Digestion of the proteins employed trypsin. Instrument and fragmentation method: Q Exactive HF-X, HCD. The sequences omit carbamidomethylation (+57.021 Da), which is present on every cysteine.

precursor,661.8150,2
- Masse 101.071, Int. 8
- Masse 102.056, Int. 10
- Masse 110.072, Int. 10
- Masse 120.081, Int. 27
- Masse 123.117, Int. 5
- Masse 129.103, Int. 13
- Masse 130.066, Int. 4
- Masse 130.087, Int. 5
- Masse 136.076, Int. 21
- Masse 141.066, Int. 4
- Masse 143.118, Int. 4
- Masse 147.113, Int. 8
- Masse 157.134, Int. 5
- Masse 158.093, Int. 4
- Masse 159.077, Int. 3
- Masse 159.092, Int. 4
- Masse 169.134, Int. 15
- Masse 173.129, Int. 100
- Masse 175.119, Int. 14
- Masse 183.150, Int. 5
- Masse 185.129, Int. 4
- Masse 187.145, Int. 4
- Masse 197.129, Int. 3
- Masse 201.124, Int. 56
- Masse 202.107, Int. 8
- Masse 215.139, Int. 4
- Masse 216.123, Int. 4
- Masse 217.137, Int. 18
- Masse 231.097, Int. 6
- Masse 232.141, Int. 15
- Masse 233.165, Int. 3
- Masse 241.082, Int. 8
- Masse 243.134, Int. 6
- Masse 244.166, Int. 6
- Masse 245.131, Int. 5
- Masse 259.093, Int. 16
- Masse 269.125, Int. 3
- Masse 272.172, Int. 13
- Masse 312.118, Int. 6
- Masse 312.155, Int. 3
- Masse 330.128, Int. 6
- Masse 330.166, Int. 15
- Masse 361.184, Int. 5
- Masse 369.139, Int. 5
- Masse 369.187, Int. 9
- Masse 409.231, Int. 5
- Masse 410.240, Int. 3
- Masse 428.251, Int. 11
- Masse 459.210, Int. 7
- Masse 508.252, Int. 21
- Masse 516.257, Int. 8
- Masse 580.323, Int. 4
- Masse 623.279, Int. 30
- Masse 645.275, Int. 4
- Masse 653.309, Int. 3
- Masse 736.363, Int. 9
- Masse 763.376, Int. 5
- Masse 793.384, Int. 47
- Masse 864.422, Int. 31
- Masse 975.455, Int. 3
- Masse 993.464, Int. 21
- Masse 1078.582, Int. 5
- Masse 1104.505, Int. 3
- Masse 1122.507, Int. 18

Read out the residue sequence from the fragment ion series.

From precursor m/z 661.8150 and charge 2+, the neutral mass comes to 1321.615 Da.

From a start of water plus a proton (19.018), the y ions read from the C-terminal end:
y1 175.119: +156.101 = R
y2 232.141: +57.022 = G
y3 361.184: +129.043 = E
y4 508.252: +147.068 = F
y5 623.279: +115.027 = D
y6 736.363: +113.084 = L/I
y7 793.384: +57.021 = G
y8 864.422: +71.038 = A
y9 993.464: +129.042 = E
y10 1122.507: +129.043 = E
Gap from the last y ion to MH+: 200.12 = a gap that may be L/I + S, or T + V (this step gives no order)

b-ion series, N-terminus onward, starting at 1.007 (a proton):
b2 201.124: +200.117 = a gap that may be L/I + S, or T + V (this step gives no order)
b3 330.166: +129.042 = E
b4 459.210: +129.044 = E

These steps get as far as <gap 200.117>EEAGLDFEGR, leaving the gaps open. L is written for L/I.

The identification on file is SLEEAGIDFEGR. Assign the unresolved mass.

200.117 = SL (calculated 200.116)
Whole peptide: calculated 1321.615 Da, measured 1321.615.

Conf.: 99%
Fragment assignments:
175.119: y1
232.141: y2
361.184: y3
508.252: y4
623.279: y5
736.363: y6
793.384: y7
864.422: y8
993.464: y9
1122.507: y10
201.124: b2
330.166: b3
459.210: b4
158.093: y1-NH3
975.455: y9-H2O
1104.505: y10-H2O
312.155: b3-H2O
173.129: a2
215.139: internal LE-CO
231.097: internal EE-CO
241.082: internal EE-H2O
243.134: internal LE
259.093: internal EE
312.118: internal EEA-H2O
330.128: internal EEA
102.056: imm(E)
120.081: imm(F)